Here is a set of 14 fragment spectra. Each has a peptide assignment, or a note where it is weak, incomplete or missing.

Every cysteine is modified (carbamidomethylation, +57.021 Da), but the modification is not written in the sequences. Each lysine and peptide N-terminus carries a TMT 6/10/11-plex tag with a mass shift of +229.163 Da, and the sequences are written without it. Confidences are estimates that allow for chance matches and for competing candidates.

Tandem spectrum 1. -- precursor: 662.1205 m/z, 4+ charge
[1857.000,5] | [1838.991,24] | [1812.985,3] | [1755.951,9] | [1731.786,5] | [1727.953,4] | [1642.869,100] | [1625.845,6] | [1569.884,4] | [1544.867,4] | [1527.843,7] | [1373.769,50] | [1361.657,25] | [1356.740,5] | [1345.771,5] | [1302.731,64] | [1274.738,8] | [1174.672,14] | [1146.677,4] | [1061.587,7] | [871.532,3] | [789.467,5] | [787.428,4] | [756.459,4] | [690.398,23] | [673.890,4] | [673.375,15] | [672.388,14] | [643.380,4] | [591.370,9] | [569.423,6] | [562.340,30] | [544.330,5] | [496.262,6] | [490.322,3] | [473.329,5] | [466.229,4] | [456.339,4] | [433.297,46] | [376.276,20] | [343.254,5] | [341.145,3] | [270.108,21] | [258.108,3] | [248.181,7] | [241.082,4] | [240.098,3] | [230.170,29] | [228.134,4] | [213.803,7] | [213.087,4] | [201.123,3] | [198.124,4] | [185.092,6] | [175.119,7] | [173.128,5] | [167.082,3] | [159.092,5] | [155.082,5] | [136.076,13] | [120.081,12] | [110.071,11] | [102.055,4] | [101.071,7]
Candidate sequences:
1) FFRPHFLQAPGDLTVQEGK, confident, 99%
Matched intensity: 78%
Identified fragments:
b12 1642.869
b8 1302.731
b9 1373.769
y2 433.297
y3 562.340
cleaved tag 230.170
b14-H2O 1838.991
y4 690.398
internal PGD 270.108
y1 376.276
y4-NH3 673.375
y4-H2O 672.388
b7 1174.672
imm F 120.081
imm H 110.071
b13 1755.951
a8 1274.738
b11 1527.843
imm Q 101.071
b6 1061.587
b12-NH3 1625.845
internal TV-CO 173.128
b9-NH3 1356.740
a9 1345.771
b14 1857.000
internal PG 155.082
y3-H2O 544.330
y5 789.467
a7 1146.677
internal VQ 228.134
a13 1727.953
imm E 102.055
internal TV 201.123
internal QE 258.108
internal QE-H2O 240.098
internal APGD 341.145

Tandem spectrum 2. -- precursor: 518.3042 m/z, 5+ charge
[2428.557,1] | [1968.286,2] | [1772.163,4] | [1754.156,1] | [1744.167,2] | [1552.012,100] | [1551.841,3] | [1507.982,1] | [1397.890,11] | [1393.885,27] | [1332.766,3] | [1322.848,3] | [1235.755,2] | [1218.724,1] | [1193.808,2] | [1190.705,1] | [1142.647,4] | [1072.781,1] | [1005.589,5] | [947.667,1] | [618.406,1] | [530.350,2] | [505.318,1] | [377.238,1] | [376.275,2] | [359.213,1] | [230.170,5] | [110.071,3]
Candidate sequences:
1) FLNEQKNLHSEISGKR, fairly confident, 90%
Matched intensity: 11%
Identified fragments:
cleaved tag 230.170
y7 1005.589
y8 1142.647
imm H 110.071
b7 1332.766
b6 1218.724
b1 377.238

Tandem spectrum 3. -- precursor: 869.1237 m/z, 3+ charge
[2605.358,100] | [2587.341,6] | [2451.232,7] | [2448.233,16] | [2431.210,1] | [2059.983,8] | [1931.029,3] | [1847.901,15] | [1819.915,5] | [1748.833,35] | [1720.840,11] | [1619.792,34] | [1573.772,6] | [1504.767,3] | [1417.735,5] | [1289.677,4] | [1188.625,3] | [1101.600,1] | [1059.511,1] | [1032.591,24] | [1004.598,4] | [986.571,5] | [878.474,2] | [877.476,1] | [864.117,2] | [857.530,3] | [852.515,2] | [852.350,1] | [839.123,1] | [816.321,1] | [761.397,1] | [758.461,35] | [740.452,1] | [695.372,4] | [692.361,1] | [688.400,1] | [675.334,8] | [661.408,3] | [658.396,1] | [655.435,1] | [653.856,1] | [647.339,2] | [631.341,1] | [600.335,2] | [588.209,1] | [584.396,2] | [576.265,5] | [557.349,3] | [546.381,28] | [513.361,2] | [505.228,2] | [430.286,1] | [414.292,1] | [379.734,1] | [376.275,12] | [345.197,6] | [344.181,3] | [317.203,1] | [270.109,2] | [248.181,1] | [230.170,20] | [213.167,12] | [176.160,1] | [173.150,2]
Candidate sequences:
1) DCAVKPCQSDEVPDGIK, confident, 99%
Matched intensity: 83%
Identified fragments:
prec 2605.358
b11 1748.833
y5 758.461
b10 1619.792
y3 546.381
b5 1032.591
cleaved tag 230.170
b12 1847.901
y1 376.275
a11 1720.840
b14 2059.983
b4 675.334
b1 345.197
y12 1573.772
a12 1819.915
b3 576.265
b8 1417.735
y7 986.571
a5 1004.598
b7 1289.677
y13 1931.029
y6 857.530
y4 661.408
b9 1504.767
y9 1188.625
b2 505.228
internal PDG 270.109
a4 647.339
internal CAVK 688.400
y8 1101.600
internal PCQSD 588.209
y5-H2O 740.452
y5++ 379.734
a1 317.203

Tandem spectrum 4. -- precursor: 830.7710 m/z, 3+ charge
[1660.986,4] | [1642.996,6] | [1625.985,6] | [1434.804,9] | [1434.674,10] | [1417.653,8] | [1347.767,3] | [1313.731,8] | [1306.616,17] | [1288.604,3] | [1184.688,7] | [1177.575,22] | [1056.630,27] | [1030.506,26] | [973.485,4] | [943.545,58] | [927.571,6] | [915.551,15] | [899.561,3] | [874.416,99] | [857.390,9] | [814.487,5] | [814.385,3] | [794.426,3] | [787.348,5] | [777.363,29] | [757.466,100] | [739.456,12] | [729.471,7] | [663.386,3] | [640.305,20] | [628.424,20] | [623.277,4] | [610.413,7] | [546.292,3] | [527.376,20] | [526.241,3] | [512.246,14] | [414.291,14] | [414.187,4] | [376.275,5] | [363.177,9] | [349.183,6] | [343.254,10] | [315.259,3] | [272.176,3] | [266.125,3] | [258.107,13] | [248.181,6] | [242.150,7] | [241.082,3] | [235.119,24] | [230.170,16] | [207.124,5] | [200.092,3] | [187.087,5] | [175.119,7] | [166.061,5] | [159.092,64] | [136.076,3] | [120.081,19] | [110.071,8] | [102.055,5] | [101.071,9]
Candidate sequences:
1) LALTEWLQEFGVPHQYSSR, confident, 99%
Matched intensity: 89%
Identified fragments:
b5 757.466
y7 874.416
imm W 159.092
b6 943.545
y6 777.363
b7 1056.630
y9 1030.506
internal PH 235.119
y10 1177.575
b3 527.376
b4 628.424
y5 640.305
imm F 120.081
y11 1306.616
cleaved tag 230.170
a6 915.551
y4 512.246
b2 414.291
internal QE 258.107
b5-H2O 739.456
y12 1434.674
b1 343.254
internal PHQ 363.177
imm Q 101.071
y7-NH3 857.390
imm H 110.071
b9 1313.731
y12-NH3 1417.653
y1 175.119
b4-H2O 610.413
internal LQ 242.150
a5 729.471
b8 1184.688
y3 349.183
internal PH-CO 207.124
imm E 102.055
y8 973.485
y5-NH3 623.277
a1 315.259
imm Y 136.076
internal HQ 266.125
y11-H2O 1288.604
internal PHQY 526.241

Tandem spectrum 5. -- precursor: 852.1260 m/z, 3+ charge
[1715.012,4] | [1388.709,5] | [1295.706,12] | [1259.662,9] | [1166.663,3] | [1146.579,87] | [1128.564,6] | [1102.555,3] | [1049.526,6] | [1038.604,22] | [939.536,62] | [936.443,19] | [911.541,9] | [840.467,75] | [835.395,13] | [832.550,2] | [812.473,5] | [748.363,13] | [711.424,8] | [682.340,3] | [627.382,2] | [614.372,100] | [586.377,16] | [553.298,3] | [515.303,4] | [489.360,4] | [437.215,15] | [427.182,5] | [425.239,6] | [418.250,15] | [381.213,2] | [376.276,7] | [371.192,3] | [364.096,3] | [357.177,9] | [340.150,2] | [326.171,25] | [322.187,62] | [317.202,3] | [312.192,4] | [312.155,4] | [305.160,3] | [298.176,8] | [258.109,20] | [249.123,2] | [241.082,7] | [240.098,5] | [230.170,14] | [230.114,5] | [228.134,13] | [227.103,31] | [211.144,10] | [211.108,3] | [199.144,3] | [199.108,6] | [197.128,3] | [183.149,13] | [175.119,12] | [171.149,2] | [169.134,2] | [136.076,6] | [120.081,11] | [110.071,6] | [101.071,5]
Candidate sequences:
1) STPVPEVVQELPLTSPVDDFR, confident, 99%
Matched intensity: 94%
Identified fragments:
b4 614.372
y10 1146.579
b6 840.467
y2 322.187
b7 939.536
internal PE 227.103
internal VPE 326.171
b8 1038.604
internal QE 258.109
y8 936.443
a4 586.377
y3 437.215
b2 418.250
cleaved tag 230.170
y6 748.363
y7 835.395
internal LP-CO 183.149
internal VQ 228.134
y1 175.119
b10 1295.706
imm F 120.081
internal LP 211.144
a7 911.541
y11 1259.662
internal VQE 357.177
internal TPV 298.176
b5 711.424
y10-H2O 1128.564
internal TP 199.108
internal VPEV 425.239
y9 1049.526
internal QE-H2O 240.098
internal PVDD 427.182
a6 812.473
internal QE-CO 230.114
y12 1388.709
imm Q 101.071
b3 515.303
internal PLT 312.192
internal PVD 312.155
internal PEVVQ 553.298
internal PV 197.128
internal PEVVQE 682.340
b1 317.202
b9 1166.663
y2-NH3 305.160
internal VV 199.144
internal QEL 371.192
internal VV-CO 171.149
internal PV-CO 169.134

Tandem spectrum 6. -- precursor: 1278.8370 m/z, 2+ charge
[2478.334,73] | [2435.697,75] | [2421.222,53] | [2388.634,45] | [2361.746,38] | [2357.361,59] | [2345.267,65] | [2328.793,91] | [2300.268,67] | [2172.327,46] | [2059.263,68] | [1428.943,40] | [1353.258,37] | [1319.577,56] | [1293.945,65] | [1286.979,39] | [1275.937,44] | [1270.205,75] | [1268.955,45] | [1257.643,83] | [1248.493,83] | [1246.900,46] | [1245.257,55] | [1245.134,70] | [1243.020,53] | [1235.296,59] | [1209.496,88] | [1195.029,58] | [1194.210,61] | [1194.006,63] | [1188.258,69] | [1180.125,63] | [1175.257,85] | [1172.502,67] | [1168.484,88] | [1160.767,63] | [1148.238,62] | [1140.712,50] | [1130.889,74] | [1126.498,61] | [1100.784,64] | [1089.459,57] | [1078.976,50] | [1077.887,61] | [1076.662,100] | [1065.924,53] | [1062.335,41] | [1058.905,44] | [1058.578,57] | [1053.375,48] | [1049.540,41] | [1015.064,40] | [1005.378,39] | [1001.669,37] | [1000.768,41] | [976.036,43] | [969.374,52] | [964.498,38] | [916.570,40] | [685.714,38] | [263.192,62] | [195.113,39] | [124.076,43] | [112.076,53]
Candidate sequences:
1) KIFPGLILSDIKPAK, tentative, 60%
Identified fragments:
b5 1001.669

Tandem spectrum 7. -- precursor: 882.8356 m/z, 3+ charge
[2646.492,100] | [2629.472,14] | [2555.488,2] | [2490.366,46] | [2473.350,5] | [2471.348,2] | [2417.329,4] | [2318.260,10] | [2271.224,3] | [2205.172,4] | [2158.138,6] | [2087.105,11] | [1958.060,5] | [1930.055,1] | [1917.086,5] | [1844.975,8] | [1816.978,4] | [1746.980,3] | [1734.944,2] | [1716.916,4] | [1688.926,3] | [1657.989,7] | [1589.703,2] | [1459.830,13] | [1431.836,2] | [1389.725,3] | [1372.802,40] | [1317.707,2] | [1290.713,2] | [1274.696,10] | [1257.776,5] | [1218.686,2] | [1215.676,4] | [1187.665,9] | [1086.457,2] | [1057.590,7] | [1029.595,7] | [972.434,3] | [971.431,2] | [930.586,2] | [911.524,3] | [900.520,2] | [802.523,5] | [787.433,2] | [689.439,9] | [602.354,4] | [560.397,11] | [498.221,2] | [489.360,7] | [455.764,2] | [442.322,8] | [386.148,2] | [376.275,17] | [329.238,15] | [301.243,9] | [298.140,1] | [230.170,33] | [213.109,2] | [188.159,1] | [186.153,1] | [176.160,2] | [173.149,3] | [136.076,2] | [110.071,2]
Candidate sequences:
1) VLCQGLKDSPCQLEALK, confident, 99%
Matched intensity: 73%
Identified fragments:
prec 2646.492
b8 1372.802
cleaved tag 230.170
y1 376.275
b1 329.238
b9 1459.830
y3 560.397
b14 2087.105
y9 1274.696
y16 2318.260
y4 689.439
y8 1187.665
a1 301.243
b12 1844.975
b2 442.322
y2 489.360
b15 2158.138
y5 802.523
b7 1257.776
y13 1917.086
b13 1958.060
y15 2205.172
a12 1816.978
b11 1716.916
b3 602.354
a11 1688.926
y11 1746.980
y10 1389.725
b16 2271.224
b5 787.433
b6 900.520
y6 930.586
a9 1431.836
internal PCQ 386.148
a13 1930.055

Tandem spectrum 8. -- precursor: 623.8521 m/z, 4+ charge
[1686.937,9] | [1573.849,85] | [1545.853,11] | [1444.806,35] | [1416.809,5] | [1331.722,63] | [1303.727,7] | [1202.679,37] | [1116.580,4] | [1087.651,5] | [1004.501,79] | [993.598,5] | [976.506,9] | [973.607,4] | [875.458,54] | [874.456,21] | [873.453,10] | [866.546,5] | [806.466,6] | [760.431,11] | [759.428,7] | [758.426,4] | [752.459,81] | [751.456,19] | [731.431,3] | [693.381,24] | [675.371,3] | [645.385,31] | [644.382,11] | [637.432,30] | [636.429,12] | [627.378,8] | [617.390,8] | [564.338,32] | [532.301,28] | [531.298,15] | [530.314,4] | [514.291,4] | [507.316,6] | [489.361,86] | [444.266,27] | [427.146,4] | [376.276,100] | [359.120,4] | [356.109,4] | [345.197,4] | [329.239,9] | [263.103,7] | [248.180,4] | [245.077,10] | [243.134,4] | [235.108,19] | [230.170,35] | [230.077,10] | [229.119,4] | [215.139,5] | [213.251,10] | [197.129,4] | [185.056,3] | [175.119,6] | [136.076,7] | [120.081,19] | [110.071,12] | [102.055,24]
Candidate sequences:
1) DGKTLNDELEIIEGMK, confident, 99%
Matched intensity: 41%
Identified fragments:
y1 376.276
b10 1573.849
b8 1331.722
b7 1202.679
cleaved tag 230.170
b9 1444.806
y3 564.338
imm E 102.055
y4 693.381
a10 1545.853
b11 1686.937
a8 1303.727
y2 507.316
y5 806.466
a9 1416.809
b6 1087.651
internal NDE 359.120
b1 345.197
b5 973.607
y4-H2O 675.371

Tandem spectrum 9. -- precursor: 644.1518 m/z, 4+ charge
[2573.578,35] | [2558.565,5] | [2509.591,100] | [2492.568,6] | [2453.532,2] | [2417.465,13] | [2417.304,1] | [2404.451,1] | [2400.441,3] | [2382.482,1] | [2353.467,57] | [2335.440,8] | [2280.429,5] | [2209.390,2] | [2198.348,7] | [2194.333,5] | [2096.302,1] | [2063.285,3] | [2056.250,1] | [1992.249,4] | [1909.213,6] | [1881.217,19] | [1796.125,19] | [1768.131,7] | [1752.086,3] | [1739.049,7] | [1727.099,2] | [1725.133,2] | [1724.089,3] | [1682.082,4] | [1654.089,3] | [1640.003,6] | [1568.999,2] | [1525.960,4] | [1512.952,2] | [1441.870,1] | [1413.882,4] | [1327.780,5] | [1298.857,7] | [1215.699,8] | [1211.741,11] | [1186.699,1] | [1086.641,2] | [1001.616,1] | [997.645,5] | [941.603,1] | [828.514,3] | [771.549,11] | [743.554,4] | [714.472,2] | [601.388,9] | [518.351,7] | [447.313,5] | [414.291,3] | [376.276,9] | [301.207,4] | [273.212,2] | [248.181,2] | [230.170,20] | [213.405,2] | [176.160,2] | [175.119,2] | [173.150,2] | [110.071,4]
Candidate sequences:
1) ALKPEVDKLNIM[Oxidation]AAK, confident, 99%
Matched intensity: 45%
Identified fragments:
prec 2573.578
cleaved tag 230.170
a11 1881.217
b10 1796.125
b7 1211.741
b3 771.549
y4-CH4SO 601.388
y1 376.276
y12-CH4SO 1739.049
y8-CH4SO 1298.857
a10 1768.131
y3 518.351
b11 1909.213
b5 997.645
y2 447.313
b1 301.207
a3 743.554
b12-CH4SO 1992.249
y9-CH4SO 1413.882
b9 1682.082
a9 1654.089
b2 414.291
b13-CH4SO 2063.285
y6-CH4SO 828.514
a1 273.212
y5-CH4SO 714.472
b8 1568.999
y10-CH4SO 1512.952
y14-CH4SO 2209.390
y7-CH4SO 941.603
y13-CH4SO 2096.302
b12 2056.250

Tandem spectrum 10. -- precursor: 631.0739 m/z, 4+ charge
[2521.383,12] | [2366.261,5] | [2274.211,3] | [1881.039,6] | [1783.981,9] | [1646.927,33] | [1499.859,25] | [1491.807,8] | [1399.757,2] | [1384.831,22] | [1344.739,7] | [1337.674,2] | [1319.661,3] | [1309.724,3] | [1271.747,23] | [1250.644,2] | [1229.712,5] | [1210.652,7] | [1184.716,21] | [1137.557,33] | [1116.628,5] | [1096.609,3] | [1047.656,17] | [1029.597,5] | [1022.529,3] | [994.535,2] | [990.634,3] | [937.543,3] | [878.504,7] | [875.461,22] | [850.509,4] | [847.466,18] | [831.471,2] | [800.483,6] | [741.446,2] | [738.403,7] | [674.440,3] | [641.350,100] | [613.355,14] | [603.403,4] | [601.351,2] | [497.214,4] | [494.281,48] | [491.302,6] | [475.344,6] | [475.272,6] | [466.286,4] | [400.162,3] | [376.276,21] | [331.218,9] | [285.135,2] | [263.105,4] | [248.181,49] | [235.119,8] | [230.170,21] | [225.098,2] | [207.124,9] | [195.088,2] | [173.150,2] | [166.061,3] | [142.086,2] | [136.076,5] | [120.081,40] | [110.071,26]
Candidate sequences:
1) ILNNGHAFNVEFDDSQDK, fairly confident, 90%
Matched intensity: 20%
Identified fragments:
imm F 120.081
imm H 110.071
cleaved tag 230.170
y1 376.276
b6 878.504
b9 1210.652
b7++ 475.272
y2 491.302
a6 850.509
b10 1309.724
b8 1096.609
b5 741.446
y3-H2O 601.351

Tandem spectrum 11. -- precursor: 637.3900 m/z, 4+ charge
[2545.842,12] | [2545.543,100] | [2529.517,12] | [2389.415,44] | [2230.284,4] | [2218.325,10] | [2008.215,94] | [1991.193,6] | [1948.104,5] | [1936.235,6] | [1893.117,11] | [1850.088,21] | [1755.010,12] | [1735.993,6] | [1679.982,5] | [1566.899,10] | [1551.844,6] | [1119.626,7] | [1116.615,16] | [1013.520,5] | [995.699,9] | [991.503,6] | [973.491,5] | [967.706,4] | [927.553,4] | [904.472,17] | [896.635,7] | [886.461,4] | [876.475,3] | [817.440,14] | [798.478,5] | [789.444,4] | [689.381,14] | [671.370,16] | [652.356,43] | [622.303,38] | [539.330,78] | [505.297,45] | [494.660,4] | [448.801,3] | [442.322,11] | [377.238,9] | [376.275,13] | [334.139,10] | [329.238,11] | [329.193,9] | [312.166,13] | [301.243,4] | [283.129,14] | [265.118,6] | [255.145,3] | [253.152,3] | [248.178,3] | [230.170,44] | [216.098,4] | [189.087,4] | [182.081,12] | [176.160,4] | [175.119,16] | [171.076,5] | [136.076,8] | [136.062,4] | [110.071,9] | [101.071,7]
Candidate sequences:
1) VIPKVPSKNQNDPLPGR, fairly confident, 90%
Matched intensity: 35%
Identified fragments:
b12 2008.215
y5 539.330
cleaved tag 230.170
y1 175.119
y13-NH3++ 817.440
y3-NH3 312.166
b1 329.238
b2 442.322
y3 329.193
b5 995.699
imm Q 101.071
b4 896.635
b12-NH3 1991.193
y12 1551.844
a5 967.706
a1 301.243

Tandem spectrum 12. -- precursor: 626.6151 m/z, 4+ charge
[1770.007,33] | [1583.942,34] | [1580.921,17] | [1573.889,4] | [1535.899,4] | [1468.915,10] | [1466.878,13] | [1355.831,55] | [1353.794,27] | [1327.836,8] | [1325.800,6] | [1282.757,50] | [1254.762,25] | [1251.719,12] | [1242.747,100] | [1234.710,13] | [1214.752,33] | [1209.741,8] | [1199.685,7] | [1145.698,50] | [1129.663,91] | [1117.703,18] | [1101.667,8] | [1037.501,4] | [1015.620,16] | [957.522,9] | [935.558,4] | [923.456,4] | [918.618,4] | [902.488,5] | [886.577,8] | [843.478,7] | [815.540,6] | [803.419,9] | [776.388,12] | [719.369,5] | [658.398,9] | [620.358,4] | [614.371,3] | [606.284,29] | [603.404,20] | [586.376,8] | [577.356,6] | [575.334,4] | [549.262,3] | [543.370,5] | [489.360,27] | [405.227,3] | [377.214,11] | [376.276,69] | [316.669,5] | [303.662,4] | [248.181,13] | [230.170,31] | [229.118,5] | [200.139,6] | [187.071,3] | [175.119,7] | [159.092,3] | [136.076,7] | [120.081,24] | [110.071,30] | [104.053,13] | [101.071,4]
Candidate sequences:
1) DLKAENLLLDADMNIK, confident, 99%
Matched intensity: 54%
Identified fragments:
b7 1242.747
b6 1129.663
y1 376.276
b8 1355.831
b10 1583.942
b12 1770.007
a7 1214.752
cleaved tag 230.170
y2 489.360
y3 603.404
b5 1015.620
imm M 104.053
b9 1468.915
a6 1101.667
a8 1327.836
y3-NH3 586.376
b4 886.577
b3 815.540
internal LD 229.118
internal DA 187.071

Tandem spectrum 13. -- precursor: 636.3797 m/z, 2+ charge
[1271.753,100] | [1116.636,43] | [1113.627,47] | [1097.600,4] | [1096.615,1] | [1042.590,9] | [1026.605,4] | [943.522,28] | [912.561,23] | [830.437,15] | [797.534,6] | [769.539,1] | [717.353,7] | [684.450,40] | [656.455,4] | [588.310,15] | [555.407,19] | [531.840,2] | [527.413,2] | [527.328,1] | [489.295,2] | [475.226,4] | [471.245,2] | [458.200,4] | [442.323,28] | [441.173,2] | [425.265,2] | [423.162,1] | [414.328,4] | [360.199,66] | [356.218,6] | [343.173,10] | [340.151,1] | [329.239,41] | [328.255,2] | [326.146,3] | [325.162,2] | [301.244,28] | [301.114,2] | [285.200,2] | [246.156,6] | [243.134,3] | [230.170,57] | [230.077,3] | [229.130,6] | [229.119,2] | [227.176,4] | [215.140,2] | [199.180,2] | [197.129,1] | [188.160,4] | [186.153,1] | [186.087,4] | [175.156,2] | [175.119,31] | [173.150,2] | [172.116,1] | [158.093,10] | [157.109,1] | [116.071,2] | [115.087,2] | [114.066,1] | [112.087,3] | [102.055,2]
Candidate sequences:
1) VILEIDNAR, confident, 99%
Matched intensity: 81%
Identified fragments:
prec 1271.753
y3 360.199
cleaved tag 230.170
b1 329.239
b4 684.450
y1 175.119
b2 442.323
a1 301.244
y8 943.522
b6 912.561
b3 555.407
y5 588.310
y7 830.437
y1-NH3 158.093
y3-NH3 343.173
y6 717.353
b5 797.534
y2-NH3 229.130
y2 246.156
internal ILE 356.218
b7 1026.605
y4-NH3 458.200
a2 414.328
a4 656.455
internal IL 227.176
y4 475.226
internal NA 186.087
internal LE 243.134
imm R-NH3 112.087
internal DN 230.077
internal IL-CO 199.180
a3 527.413
internal ID 229.119
internal DNA 301.114
imm E 102.055
internal LEID 471.245
internal LE-CO 215.140
a5 769.539
y1-H2O 157.109

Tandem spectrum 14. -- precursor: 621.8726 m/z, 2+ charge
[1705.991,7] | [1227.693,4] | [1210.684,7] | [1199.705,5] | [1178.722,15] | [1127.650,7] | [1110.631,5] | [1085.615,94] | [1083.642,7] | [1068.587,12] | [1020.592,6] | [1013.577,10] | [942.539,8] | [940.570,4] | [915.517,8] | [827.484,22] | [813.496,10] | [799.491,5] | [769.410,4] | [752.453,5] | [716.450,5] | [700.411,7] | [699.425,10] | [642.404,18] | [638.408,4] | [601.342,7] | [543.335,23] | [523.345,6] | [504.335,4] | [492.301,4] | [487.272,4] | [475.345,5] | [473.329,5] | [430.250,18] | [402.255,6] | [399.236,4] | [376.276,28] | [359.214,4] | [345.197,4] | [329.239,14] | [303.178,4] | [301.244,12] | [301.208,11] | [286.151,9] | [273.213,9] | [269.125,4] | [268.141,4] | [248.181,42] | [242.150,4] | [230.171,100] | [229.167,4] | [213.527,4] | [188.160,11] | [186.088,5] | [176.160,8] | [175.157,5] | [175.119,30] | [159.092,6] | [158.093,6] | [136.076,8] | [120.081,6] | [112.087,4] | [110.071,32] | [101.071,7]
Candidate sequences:
1) AELVGQLQR, confident, 99%
Matched intensity: 42%
Identified fragments:
cleaved tag 230.171
y1 175.119
b3 543.335
b6 827.484
b2 430.250
b4 642.404
b1 301.208
y7 813.496
b5 699.425
a1 273.213
y2-NH3 286.151
y8 942.539
imm Q 101.071
y5 601.342
y6 700.411
y1-NH3 158.093
a2 402.255
a6 799.491
b7 940.570
y2 303.178
imm R-NH3 112.087
y3-NH3 399.236

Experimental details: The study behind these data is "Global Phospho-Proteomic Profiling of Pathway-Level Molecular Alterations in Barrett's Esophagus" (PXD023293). Source species: Homo sapiens. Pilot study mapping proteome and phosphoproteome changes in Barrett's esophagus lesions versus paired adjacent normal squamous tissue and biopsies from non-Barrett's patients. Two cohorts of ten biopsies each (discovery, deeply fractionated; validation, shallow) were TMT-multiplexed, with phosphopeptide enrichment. The protease here was trypsin. The mass spectrometer was Q Exactive HF-X. The software merged each recognised isotope cluster into one peak at charge 1.